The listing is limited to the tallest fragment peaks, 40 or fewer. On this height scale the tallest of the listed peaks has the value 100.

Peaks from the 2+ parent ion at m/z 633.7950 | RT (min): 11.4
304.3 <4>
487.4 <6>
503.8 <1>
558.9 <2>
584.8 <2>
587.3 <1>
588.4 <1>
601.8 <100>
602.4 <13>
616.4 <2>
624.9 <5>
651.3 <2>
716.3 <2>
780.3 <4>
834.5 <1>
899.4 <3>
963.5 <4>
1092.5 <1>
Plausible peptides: {"(tmt)-AADEAM(ox)EER": "90%"}
PTMs: a TMT 6/10/11-plex tag on the N-terminus and oxidation on M6
Elemental formula: C47[13C]4H84N13[15N]O21S
Explained intensity: 19%
Cleavages seen: 5 of 8
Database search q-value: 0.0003
Protein: tRNA (guanine(26)-N(2))-dimethyltransferase (TRMT1, Q9NXH9)
Protein's organism: Homo sapiens
Observed mass: 1265.575 Da
Residues the ladder does not order: A1-D3, A5-M6
Marked peaks: 304.3 = y2, 651.3 = y5, 780.3 = y6, 487.4 = b3, 616.4 = b4, 834.5 = b6, 963.5 = b7, 1092.5 = b8, 624.9 = p-H2O++

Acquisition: The sample comes from Homo sapiens. Experimental condition: fraction: 2. The peptides come from proteins digested with trypsin. MS instrument: Orbitrap Fusion Lumos | fragmentation: CID. The fragment scans are low resolution (about ±0.5 m/z).